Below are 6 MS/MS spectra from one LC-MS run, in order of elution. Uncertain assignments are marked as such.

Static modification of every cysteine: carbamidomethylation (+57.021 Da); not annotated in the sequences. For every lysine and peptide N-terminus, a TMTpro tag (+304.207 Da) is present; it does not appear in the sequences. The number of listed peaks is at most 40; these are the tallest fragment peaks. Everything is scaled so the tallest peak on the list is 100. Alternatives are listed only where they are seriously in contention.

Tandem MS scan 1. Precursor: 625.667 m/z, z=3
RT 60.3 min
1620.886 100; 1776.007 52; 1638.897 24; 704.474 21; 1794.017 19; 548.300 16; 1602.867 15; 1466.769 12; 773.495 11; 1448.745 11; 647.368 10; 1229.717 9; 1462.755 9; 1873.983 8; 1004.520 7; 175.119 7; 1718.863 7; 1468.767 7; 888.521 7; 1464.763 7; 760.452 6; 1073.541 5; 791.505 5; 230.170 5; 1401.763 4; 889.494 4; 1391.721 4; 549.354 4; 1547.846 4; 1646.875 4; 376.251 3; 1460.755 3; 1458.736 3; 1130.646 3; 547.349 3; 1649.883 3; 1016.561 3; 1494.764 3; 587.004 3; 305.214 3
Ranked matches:
#1 AGDVLEDS[Phospho]PKR: 0.99
Explained intensity: 27%
Fragment ions: 704.474 is y_3; 548.300 is b_3; 773.495 is y_4-98; 647.368 is b_4; 1229.717 is y_8-98; 1004.520 is b_7; 175.119 is y_1; 888.521 is y_5-98; 760.452 is b_5; 1073.541 is b_8-98; 1401.763 is y_10-98; 889.494 is b_6; 376.251 is b_1; 1130.646 is y_7-98; 305.214 is tag ion

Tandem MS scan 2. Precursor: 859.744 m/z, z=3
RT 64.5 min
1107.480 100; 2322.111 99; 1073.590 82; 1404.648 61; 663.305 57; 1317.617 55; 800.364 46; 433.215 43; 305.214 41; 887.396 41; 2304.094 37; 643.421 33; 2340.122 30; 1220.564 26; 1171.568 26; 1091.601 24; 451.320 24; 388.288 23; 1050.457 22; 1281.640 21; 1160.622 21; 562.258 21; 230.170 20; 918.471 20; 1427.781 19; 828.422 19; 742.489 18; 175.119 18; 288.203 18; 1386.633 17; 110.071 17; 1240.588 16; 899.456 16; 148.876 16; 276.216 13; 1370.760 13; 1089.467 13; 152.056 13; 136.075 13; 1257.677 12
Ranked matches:
#1 LRS[Phospho]VSEDSPLGYSHTEGNSR as its M+2 isotope: 0.85
#2 LRSVS[Phospho]EDSPLGYSHTEGNSR as its M+2 isotope: 0.10
Positional isomers that this scan does not fully resolve.
Explained intensity: 68%
Fragment ions (best match): 1107.480 is y_10; 1073.590 is b_7-98; 1404.648 is y_13; 663.305 is y_6; 1317.617 is y_12; 800.364 is y_7; 433.215 is y_4; 305.214 is tag ion; 887.396 is y_8; 643.421 is b_3-98; 1220.564 is y_11; 1171.568 is b_7; 1050.457 is y_9; 1160.622 is b_8-98; 562.258 is y_5; 1427.781 is b_11-98; 742.489 is b_4-98; 175.119 is y_1; 1386.633 is y_13-18; 110.071 is immonium H; 1240.588 is b_8-18; 1370.760 is b_10-98; 1089.467 is y_10-18; 136.075 is immonium Y; 1257.677 is b_9-98

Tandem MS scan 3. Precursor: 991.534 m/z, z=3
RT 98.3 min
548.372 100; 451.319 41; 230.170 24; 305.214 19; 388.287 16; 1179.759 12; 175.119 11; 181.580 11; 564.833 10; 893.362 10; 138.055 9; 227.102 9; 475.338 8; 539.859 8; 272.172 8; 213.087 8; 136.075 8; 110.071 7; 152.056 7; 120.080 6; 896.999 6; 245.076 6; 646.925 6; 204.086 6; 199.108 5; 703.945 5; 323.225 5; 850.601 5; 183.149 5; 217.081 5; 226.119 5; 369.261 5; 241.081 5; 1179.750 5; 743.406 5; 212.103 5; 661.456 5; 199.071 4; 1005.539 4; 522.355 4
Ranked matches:
#1 KIVETINSDS[Phospho]DSEFGIPK as its M+1 isotope: 0.55
#2 KIVETINS[Phospho]DSDSEFGIPK as its M+1 isotope: 0.35
#3 KIVETINSDSDS[Phospho]EFGIPK as its M+1 isotope: 0.05
Positional isomers that this scan does not fully resolve.
Fragment ions (best match): 548.372 is y_2; 451.319 is y_1; 305.214 is tag ion; 1179.759 is b_5; 475.338 is b_3^2+; 539.859 is b_4^2+; 120.080 is immonium F; 896.999 is b_11-98^2+; 646.925 is b_6^2+; 703.945 is b_7^2+; 850.601 is b_2; 217.081 is int(SE); 369.261 is b_1^2+; 661.456 is y_3; 199.071 is int(SE-18)

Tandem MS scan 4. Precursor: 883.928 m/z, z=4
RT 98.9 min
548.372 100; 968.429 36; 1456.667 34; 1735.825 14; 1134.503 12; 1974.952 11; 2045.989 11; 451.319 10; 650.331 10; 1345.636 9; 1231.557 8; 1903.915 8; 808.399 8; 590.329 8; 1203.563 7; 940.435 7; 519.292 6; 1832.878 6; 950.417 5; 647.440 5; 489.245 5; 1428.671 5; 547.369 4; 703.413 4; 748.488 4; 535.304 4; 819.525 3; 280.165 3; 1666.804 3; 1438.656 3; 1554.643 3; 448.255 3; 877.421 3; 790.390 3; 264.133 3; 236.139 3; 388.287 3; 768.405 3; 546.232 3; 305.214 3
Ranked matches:
#1 TEN[Deamidated]GTCPSPPQPLS[Phospho]PAAALGS[Phospho]GSAATVPK: 0.90
Explained intensity: 68%
Fragment ions: 548.372 is y_2; 968.429 is b_6; 1456.667 is b_11-18; 1134.503 is b_8-18; 451.319 is y_1; 650.331 is b_3; 1231.557 is b_9-18; 808.399 is b_5; 940.435 is a_6; 950.417 is b_6-18; 647.440 is y_3; 748.488 is y_4; 535.304 is b_2; 819.525 is y_5; 1666.804 is b_13-18; 790.390 is b_5-18; 546.232 is int(PLS[Phospho]PA); 305.214 is tag ion

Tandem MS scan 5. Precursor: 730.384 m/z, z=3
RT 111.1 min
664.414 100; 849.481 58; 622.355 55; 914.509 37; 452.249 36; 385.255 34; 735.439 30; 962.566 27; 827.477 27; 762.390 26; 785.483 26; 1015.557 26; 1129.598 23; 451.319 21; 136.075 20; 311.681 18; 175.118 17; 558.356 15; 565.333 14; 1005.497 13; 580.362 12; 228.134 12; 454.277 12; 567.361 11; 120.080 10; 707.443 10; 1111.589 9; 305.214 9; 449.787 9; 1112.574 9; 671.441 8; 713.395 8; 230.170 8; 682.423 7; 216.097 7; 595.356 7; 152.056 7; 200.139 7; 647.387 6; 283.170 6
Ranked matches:
#1 M[Oxidation]LGLNLNTSYPLS[Phospho]PLR: 0.99
Explained intensity: 81%
Fragment ions: 664.414 is y_6-98; 849.481 is b_5; 622.355 is b_3; 914.509 is y_8-98; 452.249 is b_1; 385.255 is y_3; 735.439 is b_4; 962.566 is b_6; 827.477 is y_7-98; 762.390 is y_6; 785.483 is b_5-64; 1015.557 is y_9-98; 1129.598 is y_10-98; 136.075 is immonium Y; 175.118 is y_1; 558.356 is b_3-64; 565.333 is b_2; 228.134 is int(LN); 454.277 is y_4-98; 567.361 is y_5-98; 707.443 is a_4; 305.214 is tag ion; 671.441 is b_4-64; 216.097 is int(NT); 200.139 is int(LN-28)

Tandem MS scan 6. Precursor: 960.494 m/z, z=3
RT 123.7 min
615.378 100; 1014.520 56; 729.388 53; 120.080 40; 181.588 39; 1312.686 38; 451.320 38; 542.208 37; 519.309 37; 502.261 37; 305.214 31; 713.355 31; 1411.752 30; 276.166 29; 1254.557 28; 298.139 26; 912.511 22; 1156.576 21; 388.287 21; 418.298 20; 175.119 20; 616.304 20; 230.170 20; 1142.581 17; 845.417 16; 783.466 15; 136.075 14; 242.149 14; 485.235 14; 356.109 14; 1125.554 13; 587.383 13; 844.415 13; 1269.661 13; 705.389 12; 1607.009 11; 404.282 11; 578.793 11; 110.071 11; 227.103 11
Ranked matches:
#1 LS[Phospho]QPAEEDLVVGLQGLDLNPETR as its M+2 isotope: 0.99
Explained intensity: 71%
Fragment ions: 615.378 is b_3-98; 1014.520 is y_9; 729.388 is y_6; 1312.686 is y_12; 542.208 is int(PAEED); 502.261 is y_4; 305.214 is tag ion; 713.355 is b_3; 1411.752 is y_13; 276.166 is y_2; 1254.557 is b_8; 298.139 is int(PAE); 912.511 is b_6-98; 1156.576 is b_8-98; 418.298 is b_1; 175.119 is y_1; 616.304 is y_5; 1142.581 is y_10; 845.417 is y_7 M+1; 783.466 is b_5-98; 242.149 is int(LQ); 485.235 is y_4-17; 1125.554 is y_10-17; 844.415 is y_7; 1269.661 is b_9-98; 227.103 is int(PE)

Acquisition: Organism: Mus musculus. Recorded for this sample: material: chondrocytes; extract: phosphopeptide enriched (Fe-NTA); fraction: 03. Protein cleavage by trypsin. Data acquired on Orbitrap Fusion Lumos.